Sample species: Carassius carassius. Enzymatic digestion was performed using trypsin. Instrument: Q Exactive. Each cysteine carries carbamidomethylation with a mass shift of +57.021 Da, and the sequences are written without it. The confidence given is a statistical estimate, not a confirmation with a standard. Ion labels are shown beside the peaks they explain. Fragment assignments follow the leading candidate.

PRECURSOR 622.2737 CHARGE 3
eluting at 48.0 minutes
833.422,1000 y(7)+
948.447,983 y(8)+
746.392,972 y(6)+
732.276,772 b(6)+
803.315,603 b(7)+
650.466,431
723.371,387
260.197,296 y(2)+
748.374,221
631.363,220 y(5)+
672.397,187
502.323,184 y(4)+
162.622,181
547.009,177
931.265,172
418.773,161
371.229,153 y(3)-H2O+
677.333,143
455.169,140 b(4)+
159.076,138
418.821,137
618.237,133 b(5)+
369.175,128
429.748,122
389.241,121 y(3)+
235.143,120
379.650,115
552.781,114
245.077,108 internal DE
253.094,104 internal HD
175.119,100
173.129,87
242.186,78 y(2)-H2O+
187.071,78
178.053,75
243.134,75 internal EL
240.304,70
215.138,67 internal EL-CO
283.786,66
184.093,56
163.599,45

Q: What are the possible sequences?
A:
  AMHDYNANDSDELELK [99%]

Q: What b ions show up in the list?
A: b4, b5, b6 and b7.

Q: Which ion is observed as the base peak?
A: The signal at m/z 833.422 corresponds to y(7)+, namely the last 7 residues (SDELELK), charge 1+.